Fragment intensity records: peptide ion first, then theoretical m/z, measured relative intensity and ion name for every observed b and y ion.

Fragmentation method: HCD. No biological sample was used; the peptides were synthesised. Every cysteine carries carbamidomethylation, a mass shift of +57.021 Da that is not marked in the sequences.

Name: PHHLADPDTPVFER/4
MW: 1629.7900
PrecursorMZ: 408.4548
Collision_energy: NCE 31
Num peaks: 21
175.119 29 y_1
226.119 5 y_3²⁺
235.119 14 b_2
243.135 2 b_4²⁺
278.653 3 b_5²⁺
304.162 10 y_2
324.179 14 y_5²⁺
328.823 1 b_9³⁺
336.167 33 b_6²⁺
372.178 11 b_3
384.693 8 b_7²⁺
442.206 39 b_8²⁺
443.219 4 b_12³⁺
451.230 100 y_3
485.262 8 b_4
492.730 17 b_9²⁺
550.298 37 y_4
556.299 9 b_5
647.351 25 y_5
671.326 37 b_6
883.406 6 b_8

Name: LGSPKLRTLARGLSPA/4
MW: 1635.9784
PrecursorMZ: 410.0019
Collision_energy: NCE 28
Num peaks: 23
171.113 3 b_2
187.108 9 y_2
258.145 2 b_3
274.140 1 y_3
376.742 1 b_7²⁺
398.587 2 b_11³⁺
417.595 1 b_12³⁺
428.270 1 y_12³⁺
455.289 6 b_13³⁺
460.621 3 y_13³⁺
483.293 1 b_5
484.300 100 b_14³⁺
489.632 1 y_14³⁺
508.639 3 y_15³⁺
519.327 1 b_10²⁺
521.312 1 y_10²⁺
577.854 1 y_11²⁺
597.378 7 b_11²⁺
625.888 1 b_12²⁺
641.901 1 y_12²⁺
682.430 1 b_13²⁺
690.428 2 y_13²⁺
725.946 1 b_14²⁺

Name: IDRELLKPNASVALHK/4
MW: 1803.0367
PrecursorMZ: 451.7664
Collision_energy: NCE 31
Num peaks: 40
142.589 1 y_2²⁺
147.113 28 y_1
199.132 3 y_3²⁺
229.118 6 b_2
234.650 16 y_4²⁺
257.635 2 b_4²⁺
284.172 49 y_2
312.847 3 y_9³⁺
314.177 3 b_5²⁺
327.700 6 y_6²⁺
360.545 1 b_9³⁺
363.219 2 y_7²⁺
384.224 4 b_10³⁺
385.219 3 b_3
397.256 30 y_3
413.235 7 b_11³⁺
434.766 4 b_7²⁺
446.258 2 b_12³⁺
468.293 100 y_4
468.767 20 y_9²⁺
483.293 4 b_8²⁺
514.262 12 b_4
525.982 9 y_14³⁺
532.814 9 y_10²⁺
540.314 17 b_9²⁺
553.318 5 b_15³⁺
564.325 71 y_15³⁺
567.361 37 y_5
575.833 40 b_10²⁺
589.356 2 y_11²⁺
619.349 33 b_11²⁺
627.346 27 b_5
654.393 12 y_6
668.883 6 b_12²⁺
704.401 7 b_13²⁺
725.430 4 y_7
740.430 44 b_6
839.473 2 y_8
868.525 10 b_7
936.526 5 y_9

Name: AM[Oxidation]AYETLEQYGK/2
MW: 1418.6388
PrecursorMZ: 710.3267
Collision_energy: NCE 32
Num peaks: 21
147.113 5 y_1
204.134 20 y_2
219.080 100 b_2
290.117 65 b_3
367.198 33 y_3
453.180 5 b_4
495.256 23 y_4
565.772 1 y_9²⁺
582.223 2 b_5
601.290 4 y_10²⁺
624.299 27 y_5
674.808 1 y_11²⁺
683.271 1 b_6
737.383 18 y_6
796.355 1 b_7
838.430 35 y_7
925.397 1 b_8
967.473 39 y_8
1053.456 1 b_9
1130.536 31 y_9
1201.573 52 y_10